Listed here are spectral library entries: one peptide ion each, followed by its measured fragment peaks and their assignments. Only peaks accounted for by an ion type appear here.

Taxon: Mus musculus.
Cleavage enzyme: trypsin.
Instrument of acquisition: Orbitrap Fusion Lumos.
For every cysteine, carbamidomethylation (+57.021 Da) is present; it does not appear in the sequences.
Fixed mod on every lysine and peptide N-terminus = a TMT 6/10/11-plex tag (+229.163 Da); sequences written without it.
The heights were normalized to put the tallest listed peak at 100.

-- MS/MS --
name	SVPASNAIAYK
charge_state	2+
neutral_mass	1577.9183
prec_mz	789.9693
      Mass     I(rel)        ion
   136.076          4     imm. Y
   230.171        100 cleaved tag
   289.207          6         a1
   317.203         25         b1
   376.276         42         y1
   388.277         12         a2
   416.271         11         b2
   441.209          3 int(PASNA)
   539.341         10         y2
   584.362          4         b4
   610.377         11         y3
   723.461          3         y4
   785.435          5         b6
   908.538          3         y6
  1163.661          7         y9
Conf.: confident

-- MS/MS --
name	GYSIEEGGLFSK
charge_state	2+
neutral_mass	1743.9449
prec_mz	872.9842
      Mass     I(rel)        ion
   120.081          8     imm. F
   136.076          9     imm. Y
   173.129          3 int(SI-28)
   201.124          2    int(SI)
   230.171        100 cleaved tag
   259.197          6         a1
   287.192         21         b1
   376.276         30         y1
   422.261         21         a2
   450.256         19         b2
   463.309         19         y2
   509.293         15         a3
   519.277          5      b3-18
   537.288         34         b3
   610.377         13         y3
   622.377         14         a4
   632.363          3      b4-18
   650.372         11         b4
   723.460          4         y4
   751.420          5         a5
   779.415         17         b5
   780.483          5         y5
   837.503         14         y6
   880.462          6         a6
   908.457         12         b6
   965.479          8         b7
   966.546          7         y7
  1022.499         19         b8
  1095.589          4         y8
  1107.587          7         a9
  1135.584          8         b9
  1208.673          2         y9
  1282.654          3        b10
  1295.707          4        y10
Conf.: confident

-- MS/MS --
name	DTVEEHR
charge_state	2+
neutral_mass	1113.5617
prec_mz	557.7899
      Mass     I(rel)        ion
   157.109          5      y1-18
   158.093         25      y1-17
   175.119        100         y1
   230.171         31 cleaved tag
   295.152          5      y2-17
   312.179         22         y2
   317.203          5         a1
   345.198          9         b1
   446.245          9         b2
   545.314          7         b3
   646.361          4         a4
   674.357         18         b4
   770.379          6         y6
   775.404          7         a5
   803.399         16         b5
Conf.: confident